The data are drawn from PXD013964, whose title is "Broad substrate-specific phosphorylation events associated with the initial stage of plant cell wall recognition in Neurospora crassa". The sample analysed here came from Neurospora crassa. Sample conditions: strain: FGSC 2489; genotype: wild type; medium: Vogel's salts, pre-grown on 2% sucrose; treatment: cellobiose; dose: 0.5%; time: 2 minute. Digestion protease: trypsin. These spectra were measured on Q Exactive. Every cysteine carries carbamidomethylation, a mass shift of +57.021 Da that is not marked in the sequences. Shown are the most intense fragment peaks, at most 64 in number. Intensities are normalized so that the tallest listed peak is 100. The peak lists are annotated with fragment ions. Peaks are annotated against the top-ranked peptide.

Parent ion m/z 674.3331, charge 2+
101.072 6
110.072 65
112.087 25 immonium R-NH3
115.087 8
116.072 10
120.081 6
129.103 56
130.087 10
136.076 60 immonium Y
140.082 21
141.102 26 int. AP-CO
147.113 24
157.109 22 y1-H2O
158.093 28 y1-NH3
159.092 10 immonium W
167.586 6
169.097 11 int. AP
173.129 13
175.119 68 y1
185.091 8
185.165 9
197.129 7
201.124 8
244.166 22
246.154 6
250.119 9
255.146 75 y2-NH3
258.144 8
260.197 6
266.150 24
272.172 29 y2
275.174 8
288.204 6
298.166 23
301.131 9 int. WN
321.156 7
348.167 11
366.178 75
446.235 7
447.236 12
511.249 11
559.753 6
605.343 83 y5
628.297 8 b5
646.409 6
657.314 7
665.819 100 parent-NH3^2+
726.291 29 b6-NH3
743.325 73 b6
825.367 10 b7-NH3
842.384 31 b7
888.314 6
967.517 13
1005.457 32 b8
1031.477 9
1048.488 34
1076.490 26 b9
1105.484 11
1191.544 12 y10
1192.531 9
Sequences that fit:
  RWNNGDVYAPR, probability 0.99
Chemical formula: C59H86N20O17
Monoisotopic mass: 1346.6480 Da
Error: +2.7 ppm
Protein's organism: Neurospora crassa